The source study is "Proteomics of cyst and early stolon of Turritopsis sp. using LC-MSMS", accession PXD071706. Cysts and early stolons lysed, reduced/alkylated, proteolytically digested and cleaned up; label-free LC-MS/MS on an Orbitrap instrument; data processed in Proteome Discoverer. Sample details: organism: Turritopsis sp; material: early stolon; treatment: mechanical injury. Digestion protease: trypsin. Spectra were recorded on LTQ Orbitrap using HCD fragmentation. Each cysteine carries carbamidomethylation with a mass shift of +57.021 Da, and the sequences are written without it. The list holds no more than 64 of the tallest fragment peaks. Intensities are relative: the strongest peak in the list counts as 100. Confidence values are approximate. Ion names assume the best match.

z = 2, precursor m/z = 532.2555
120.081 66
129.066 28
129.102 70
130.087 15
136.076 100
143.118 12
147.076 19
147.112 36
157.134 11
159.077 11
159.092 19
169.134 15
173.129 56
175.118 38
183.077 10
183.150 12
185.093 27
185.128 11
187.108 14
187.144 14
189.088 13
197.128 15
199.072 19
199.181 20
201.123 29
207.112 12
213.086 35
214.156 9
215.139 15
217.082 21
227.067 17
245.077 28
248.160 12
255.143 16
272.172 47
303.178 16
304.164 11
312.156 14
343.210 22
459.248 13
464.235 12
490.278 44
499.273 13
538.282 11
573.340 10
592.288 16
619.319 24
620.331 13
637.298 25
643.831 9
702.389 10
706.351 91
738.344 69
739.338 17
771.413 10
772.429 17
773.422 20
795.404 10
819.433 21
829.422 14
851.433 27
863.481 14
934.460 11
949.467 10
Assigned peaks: 120.081 [imm F] | 175.118 [y1] | 217.082 [a2] | 227.067 [b2-H2O] | 245.077 [b2] | 255.143 [y2-NH3] | 272.172 [y2] | 343.210 [y3] | 490.278 [y4] | 619.319 [y5] | 706.351 [y6] | 819.433 [y7] | 934.460 [y8]
Match: EDISEFAPR (confidence 99%)
Elemental formula: C46H70N12O17 | Theoretical neutral mass: 1062.4982 Da | Mass error: -1.6 ppm | Matched intensity: 30% | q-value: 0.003